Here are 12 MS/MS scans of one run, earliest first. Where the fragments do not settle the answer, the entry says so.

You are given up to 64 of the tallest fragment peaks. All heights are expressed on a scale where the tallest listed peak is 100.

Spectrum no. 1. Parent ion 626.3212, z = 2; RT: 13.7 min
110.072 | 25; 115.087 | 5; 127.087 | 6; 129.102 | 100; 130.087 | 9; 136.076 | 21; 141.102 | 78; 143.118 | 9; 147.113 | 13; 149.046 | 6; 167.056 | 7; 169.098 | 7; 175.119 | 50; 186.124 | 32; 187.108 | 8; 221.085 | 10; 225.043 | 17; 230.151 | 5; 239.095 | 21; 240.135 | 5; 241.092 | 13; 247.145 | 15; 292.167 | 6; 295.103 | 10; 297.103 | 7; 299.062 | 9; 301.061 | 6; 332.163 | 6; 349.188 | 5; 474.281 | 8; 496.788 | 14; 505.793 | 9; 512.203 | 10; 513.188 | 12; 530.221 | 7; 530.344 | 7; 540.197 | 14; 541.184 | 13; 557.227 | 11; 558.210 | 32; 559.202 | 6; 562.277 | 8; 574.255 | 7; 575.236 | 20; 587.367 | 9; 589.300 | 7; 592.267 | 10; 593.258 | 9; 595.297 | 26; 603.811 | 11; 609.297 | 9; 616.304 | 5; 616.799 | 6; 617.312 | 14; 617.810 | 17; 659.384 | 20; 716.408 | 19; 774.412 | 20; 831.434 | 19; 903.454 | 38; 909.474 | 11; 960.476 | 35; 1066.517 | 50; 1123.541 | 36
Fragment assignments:
ion	m/z
immonium Y	136.076
y1	175.119
b2-NH3	332.163
b2	349.188
y4	530.344
b4	593.258
precursor-H2O²⁺	617.312
precursor-NH3²⁺	617.810
y5	659.384
y6	774.412
y7	903.454
y8	1066.517
Candidate sequences:
#1 K[Carbamidomethyl]YEDEINKR (30%)
#2 [Carbamidomethyl]-KYEDEINKR (25%)
#3 KYE[Carbamidomethyl]DEINKR (5%)

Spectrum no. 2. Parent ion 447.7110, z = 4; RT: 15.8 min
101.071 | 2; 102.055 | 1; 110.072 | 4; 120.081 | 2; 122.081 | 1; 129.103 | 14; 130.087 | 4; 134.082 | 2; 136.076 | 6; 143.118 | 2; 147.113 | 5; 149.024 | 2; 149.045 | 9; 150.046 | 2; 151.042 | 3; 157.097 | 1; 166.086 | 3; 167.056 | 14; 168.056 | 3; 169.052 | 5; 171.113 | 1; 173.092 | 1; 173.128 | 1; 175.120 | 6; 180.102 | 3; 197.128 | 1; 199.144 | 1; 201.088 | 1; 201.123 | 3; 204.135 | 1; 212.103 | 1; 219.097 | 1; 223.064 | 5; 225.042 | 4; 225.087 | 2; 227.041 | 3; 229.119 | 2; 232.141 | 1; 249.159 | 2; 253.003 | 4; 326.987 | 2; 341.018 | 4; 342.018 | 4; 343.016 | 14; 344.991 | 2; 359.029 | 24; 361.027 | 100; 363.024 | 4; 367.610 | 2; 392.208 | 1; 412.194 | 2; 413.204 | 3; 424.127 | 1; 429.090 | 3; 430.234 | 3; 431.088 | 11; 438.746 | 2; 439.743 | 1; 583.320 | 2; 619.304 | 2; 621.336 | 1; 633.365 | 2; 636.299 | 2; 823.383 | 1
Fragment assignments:
ion	m/z
immonium E	102.055
immonium H	110.072
a2	129.103
b2	157.097
y1	175.120
y2	232.141
y8²⁺	412.194
y12²⁺	636.299
y8	823.383
Candidate sequences:
#1 GVVM[Oxidation]NPVDHPH[Carbamidomethyl]GGGEGR (30%)
#2 GVVM[Oxidation]NPVDHPHGGGE[Carbamidomethyl]GR (5%)

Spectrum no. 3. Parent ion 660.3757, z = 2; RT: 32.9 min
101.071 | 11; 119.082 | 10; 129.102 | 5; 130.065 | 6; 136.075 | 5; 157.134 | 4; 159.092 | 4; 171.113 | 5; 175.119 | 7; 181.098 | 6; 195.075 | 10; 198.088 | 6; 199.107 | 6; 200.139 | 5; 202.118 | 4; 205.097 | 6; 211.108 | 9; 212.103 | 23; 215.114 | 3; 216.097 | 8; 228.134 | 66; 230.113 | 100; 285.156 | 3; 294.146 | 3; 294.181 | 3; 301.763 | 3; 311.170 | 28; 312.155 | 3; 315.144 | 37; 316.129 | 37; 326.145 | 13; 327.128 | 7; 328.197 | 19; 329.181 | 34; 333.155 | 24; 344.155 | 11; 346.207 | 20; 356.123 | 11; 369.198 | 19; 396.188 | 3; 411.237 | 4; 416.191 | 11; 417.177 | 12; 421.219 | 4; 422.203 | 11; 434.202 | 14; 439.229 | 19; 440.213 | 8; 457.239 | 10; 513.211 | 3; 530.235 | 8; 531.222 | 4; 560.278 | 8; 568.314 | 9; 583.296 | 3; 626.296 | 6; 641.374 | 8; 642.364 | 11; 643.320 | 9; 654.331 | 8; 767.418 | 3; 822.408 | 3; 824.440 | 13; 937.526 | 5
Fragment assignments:
ion	m/z
a2	157.134
y1	175.119
y2	369.198
y10²⁺	568.314
y4	583.296
y5	654.331
y6	767.418
y7	824.440
y8	937.526
Candidate sequences:
#1 LAPTIGIAVDH[Carbamidomethyl]R (40%)

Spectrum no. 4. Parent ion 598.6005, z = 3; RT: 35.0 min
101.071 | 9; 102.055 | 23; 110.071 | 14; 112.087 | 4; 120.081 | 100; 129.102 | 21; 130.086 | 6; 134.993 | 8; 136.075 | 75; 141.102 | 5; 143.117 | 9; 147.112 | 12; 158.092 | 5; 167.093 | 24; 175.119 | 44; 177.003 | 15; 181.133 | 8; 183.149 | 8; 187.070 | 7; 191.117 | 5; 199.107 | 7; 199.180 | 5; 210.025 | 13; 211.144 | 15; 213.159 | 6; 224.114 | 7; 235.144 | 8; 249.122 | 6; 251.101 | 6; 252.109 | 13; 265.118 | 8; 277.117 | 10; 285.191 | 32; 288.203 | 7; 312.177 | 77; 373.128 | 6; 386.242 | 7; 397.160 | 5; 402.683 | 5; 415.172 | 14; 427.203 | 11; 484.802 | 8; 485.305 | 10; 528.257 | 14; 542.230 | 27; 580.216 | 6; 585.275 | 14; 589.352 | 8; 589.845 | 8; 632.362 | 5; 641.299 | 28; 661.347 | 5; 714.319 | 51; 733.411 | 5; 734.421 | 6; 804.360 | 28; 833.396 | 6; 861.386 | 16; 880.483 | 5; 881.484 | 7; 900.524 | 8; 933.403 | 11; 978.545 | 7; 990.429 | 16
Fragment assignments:
ion	m/z
immonium E	102.055
immonium H	110.071
immonium R-NH3	112.087
immonium F	120.081
immonium Y	136.075
y1-NH3	158.092
a1	167.093
y1	175.119
GE internal	187.070
a2	224.114
EF-CO internal	249.122
b2	252.109
EF internal	277.117
y2	312.177
b3-H2O	397.160
y6²⁺	402.683
b3	415.172
y3	427.203
b4	528.257
y4	542.230
b5	585.275
y5	641.299
b6	714.319
y6	804.360
a7	833.396
b7	861.386
y7	933.403
b8	990.429
Candidate sequences:
#1 H[Carbamidomethyl]GYIGEFEYVDDHR (40%)
#2 [Carbamidomethyl]-HGYIGEFEYVDDHR (30%)

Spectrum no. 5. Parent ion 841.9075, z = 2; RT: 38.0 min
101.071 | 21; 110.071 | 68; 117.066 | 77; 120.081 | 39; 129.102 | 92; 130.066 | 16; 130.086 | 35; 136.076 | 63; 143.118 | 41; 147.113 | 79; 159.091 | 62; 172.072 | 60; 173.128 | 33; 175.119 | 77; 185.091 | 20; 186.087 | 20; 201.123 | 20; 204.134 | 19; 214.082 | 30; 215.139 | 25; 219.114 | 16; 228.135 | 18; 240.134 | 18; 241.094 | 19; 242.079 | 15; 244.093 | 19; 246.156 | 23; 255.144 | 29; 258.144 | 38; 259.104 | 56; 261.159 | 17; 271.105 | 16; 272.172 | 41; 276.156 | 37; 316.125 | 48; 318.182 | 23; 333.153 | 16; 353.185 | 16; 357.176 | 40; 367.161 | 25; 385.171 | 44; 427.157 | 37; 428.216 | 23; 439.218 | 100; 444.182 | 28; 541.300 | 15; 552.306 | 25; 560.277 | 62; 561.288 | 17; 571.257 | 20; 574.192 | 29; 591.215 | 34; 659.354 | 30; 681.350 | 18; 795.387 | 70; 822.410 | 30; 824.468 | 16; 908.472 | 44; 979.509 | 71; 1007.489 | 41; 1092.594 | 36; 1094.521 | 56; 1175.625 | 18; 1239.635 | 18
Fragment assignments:
ion	m/z
immonium Q	101.071
a1	117.066
y1-H2O	129.102
y1-NH3	130.086
immonium Y	136.076
y1	147.113
NG internal	172.072
GQ internal	186.087
IN internal	228.135
b2-H2O	241.094
b2-NH3	242.079
NE internal	244.093
y2-H2O	258.144
b2	259.104
y2	276.156
b3	316.125
INE internal	357.176
b4-NH3	427.157
AINE internal	428.216
y3	439.218
b4	444.182
y4	552.306
b5-NH3	574.192
b5	591.215
y5	681.350
y6	795.387
y7	908.472
y8	979.509
y9	1092.594
y10-CH4SO	1175.625
y10	1239.635
Candidate sequences:
#1 [Carbamidomethyl]-SNGQM[Oxidation]LAINEIYEK (65%)

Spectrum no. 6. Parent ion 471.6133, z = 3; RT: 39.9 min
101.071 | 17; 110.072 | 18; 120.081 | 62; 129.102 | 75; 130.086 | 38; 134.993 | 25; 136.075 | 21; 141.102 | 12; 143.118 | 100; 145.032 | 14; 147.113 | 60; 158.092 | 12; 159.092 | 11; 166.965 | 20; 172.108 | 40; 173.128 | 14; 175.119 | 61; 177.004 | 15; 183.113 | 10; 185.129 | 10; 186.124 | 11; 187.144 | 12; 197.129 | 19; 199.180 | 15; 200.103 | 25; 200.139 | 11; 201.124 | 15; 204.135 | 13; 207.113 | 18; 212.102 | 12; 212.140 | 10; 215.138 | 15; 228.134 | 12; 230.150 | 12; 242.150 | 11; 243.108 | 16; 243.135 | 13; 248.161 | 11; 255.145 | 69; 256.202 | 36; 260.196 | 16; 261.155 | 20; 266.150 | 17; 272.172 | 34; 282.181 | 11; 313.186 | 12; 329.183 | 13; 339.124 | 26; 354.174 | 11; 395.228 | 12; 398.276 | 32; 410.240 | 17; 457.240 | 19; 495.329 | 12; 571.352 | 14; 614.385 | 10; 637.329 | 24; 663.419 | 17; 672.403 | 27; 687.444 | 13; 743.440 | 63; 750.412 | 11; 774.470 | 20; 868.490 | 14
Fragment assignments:
ion	m/z
immonium Q	101.071
immonium F	120.081
y1-H2O	129.102
y1-NH3	130.086
b2-H2O²⁺	141.102
a1	143.118
y1	147.113
y2-H2O	230.150
y2	248.161
PPA internal	266.150
b2-NH3	282.181
y3	395.228
b3	398.276
b4	495.329
y5	637.329
b6	663.419
y6	750.412
Candidate sequences:
#1 [Carbamidomethyl]-LKVPPALNQFTK (70%)

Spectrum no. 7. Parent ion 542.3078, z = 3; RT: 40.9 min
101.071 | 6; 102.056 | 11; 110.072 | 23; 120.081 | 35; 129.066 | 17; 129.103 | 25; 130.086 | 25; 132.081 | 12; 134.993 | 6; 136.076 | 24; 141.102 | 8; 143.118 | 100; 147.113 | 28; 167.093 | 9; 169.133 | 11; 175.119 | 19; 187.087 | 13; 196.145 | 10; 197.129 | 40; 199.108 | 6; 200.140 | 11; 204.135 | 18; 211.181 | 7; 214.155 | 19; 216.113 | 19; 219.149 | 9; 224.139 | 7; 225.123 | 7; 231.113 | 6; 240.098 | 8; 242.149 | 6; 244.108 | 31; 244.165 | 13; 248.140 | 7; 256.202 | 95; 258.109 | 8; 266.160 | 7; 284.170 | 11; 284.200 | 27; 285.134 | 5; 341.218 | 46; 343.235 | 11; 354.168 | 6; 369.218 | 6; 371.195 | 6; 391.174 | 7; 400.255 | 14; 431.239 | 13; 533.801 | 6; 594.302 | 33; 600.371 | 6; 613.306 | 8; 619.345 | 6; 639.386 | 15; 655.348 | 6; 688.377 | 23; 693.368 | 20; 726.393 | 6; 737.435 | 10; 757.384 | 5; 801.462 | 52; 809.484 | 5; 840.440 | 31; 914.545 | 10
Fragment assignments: no assignments
Candidate sequences: unknown

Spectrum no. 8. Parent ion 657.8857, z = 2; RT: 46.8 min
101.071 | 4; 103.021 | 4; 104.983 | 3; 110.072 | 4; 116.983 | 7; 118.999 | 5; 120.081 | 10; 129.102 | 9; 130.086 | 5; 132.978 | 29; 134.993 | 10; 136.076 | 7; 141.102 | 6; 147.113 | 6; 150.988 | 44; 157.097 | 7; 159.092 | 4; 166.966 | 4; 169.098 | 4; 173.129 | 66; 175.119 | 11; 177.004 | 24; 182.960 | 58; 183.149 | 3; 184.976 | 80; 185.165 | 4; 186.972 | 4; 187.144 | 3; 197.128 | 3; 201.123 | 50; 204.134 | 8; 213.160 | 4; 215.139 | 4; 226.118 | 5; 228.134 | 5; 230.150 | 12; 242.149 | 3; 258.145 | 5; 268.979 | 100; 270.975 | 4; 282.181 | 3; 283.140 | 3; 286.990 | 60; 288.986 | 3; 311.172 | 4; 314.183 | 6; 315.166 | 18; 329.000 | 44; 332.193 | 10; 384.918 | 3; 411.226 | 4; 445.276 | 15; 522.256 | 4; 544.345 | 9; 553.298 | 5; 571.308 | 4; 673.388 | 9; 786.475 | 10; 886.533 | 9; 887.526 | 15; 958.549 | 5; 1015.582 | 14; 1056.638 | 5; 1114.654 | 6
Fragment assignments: no assignments
Candidate sequences: unknown

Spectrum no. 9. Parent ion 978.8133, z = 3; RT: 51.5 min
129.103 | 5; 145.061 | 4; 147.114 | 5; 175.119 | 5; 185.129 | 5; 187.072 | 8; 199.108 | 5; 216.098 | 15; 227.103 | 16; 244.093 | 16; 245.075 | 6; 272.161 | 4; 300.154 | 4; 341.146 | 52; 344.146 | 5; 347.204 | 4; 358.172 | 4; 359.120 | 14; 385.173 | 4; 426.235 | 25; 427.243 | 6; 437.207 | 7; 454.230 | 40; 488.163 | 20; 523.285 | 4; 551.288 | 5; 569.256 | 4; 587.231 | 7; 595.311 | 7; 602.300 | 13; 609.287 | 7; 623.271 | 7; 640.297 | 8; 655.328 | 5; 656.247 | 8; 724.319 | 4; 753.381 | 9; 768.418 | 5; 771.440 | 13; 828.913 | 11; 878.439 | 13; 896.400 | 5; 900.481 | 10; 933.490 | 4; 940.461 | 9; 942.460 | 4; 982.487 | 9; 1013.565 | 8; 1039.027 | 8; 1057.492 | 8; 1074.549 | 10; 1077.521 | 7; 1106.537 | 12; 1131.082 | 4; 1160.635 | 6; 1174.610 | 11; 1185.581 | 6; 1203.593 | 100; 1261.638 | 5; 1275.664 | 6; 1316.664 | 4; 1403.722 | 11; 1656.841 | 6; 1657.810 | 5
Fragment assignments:
ion	m/z
a1	145.061
y1	175.119
a2	216.098
b2	244.093
SLA internal	272.161
DEV internal	344.146
b3	359.120
b4	488.163
b5	587.231
y5	655.328
b6-H2O	656.247
y6	768.418
y8	940.461
y18²⁺	982.487
y19²⁺	1039.027
y20²⁺	1074.549
y9	1077.521
y21²⁺	1131.082
y22²⁺	1174.610
y11	1261.638
Candidate sequences:
#1 [Carbamidomethyl]-DADEVSLALSNSIATEALHGDISQHQR (50%)
#2 D[Carbamidomethyl]ADEVSLALSNSIATEALHGDISQHQR (15%)
#3 DAD[Carbamidomethyl]EVSLALSNSIATEALHGDISQHQR (5%)

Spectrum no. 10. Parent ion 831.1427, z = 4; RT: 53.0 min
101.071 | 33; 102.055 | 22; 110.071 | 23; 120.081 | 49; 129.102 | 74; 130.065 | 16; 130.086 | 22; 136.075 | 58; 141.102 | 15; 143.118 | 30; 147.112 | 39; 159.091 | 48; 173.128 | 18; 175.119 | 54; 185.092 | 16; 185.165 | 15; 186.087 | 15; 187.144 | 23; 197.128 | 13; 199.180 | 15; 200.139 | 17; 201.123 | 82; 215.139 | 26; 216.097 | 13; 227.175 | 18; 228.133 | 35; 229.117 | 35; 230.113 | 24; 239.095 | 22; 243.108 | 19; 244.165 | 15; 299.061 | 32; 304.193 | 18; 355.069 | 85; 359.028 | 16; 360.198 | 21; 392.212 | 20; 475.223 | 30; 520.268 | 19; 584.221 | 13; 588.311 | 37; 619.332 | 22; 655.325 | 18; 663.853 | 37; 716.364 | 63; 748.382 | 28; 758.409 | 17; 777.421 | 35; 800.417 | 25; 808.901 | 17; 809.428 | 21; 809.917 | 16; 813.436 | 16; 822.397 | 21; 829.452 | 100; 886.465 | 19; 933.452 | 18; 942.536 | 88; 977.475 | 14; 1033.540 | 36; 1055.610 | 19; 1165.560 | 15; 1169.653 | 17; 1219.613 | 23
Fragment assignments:
ion	m/z
immonium Q	101.071
immonium E	102.055
immonium H	110.071
y1-H2O	129.102
y1-NH3	130.086
immonium Y	136.075
y1	147.112
y2-H2O	200.139
a2	201.123
b2	229.117
y4	392.212
y5	520.268
y6	619.332
y7	748.382
y9	933.452
Candidate sequences:
#1 DIENQYETQITQIEH[Carbamidomethyl]EVSSSGQEVQSSAK (15%)
#2 DIENQYE[Carbamidomethyl]TQITQIEHEVSSSGQEVQSSAK (5%)
#3 DIENQYETQITQIE[Carbamidomethyl]HEVSSSGQEVQSSAK (5%)
#4 DIENQYETQITQIEHE[Carbamidomethyl]VSSSGQEVQSSAK (5%)

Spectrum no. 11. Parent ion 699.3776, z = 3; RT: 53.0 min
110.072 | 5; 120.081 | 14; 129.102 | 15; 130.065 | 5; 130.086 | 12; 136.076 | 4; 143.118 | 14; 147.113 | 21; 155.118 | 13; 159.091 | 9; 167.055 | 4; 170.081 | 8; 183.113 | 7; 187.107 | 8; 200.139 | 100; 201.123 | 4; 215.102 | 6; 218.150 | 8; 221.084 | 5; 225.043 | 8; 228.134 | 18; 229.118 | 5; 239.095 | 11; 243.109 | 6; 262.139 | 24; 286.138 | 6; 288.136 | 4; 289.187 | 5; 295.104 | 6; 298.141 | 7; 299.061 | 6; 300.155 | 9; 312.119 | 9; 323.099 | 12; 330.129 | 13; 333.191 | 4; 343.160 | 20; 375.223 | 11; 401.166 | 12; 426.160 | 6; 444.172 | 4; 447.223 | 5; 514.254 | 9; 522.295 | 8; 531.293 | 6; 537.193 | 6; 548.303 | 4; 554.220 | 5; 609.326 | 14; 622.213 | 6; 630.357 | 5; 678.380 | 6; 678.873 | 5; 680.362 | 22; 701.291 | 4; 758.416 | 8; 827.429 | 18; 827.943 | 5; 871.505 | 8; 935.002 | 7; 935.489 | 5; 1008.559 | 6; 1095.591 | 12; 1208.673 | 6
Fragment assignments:
ion	m/z
immonium H	110.072
immonium F	120.081
y1-H2O	129.102
y1-NH3	130.086
y1	147.113
DV-CO internal	187.107
a2	200.139
y2-NH3	201.123
DV internal	215.102
y2	218.150
b2	228.134
LD internal	229.118
NQ internal	243.109
VDA internal	286.138
y3	289.187
DAL internal	300.155
DVD internal	330.129
b3	343.160
DVDA internal	401.166
DALF internal	447.223
y5	531.293
y10²⁺	548.303
y6	630.357
y12²⁺	678.380
y7	758.416
y15²⁺	827.943
y8	871.505
y17²⁺	935.002
y9	1008.559
y10	1095.591
y11	1208.673
Candidate sequences:
#1 [Carbamidomethyl]-GLDVDALFISHIQVNQAAK (75%)

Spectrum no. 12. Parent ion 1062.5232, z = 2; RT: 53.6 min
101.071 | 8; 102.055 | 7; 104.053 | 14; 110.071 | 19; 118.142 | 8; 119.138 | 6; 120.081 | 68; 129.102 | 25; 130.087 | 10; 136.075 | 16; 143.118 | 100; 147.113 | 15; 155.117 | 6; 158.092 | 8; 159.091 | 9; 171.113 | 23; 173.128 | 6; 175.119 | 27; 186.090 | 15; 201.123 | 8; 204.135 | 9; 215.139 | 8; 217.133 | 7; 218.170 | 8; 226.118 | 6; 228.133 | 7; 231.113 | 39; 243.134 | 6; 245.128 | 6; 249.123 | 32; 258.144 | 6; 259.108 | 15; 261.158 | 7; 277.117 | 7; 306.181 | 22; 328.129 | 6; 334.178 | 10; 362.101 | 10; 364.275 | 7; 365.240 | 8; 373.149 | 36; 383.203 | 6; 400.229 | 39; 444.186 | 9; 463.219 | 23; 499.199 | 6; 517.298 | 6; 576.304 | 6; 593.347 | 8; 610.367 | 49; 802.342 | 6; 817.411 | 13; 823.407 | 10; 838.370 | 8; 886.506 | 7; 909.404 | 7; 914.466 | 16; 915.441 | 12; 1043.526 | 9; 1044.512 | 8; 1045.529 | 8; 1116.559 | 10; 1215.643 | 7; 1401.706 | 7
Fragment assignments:
ion	m/z
immonium Q	101.071
immonium E	102.055
immonium M	104.053
immonium Y	136.075
a1	143.118
y1-NH3	158.092
b1	171.113
y1	175.119
EL-CO internal	215.139
PQ internal	226.118
EL internal	243.134
a2	306.181
b2	334.178
y3-NH3	383.203
y3	400.229
b3	463.219
b4	576.304
y5-NH3	593.347
y5	610.367
b6	838.370
y7	886.506
b7	909.404
y9	1116.559
y10	1215.643
y12	1401.706
Candidate sequences:
#1 [Carbamidomethyl]-IYELM[Oxidation]DAVDDYIPIPQR (90%)

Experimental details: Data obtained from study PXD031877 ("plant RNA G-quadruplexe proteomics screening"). Sample source (organism): Arabidopsis thaliana. Recorded for this sample: material: 7-day-old seedling lysate. Cleaved with trypsin. Acquisition was done on Q Exactive HF-X.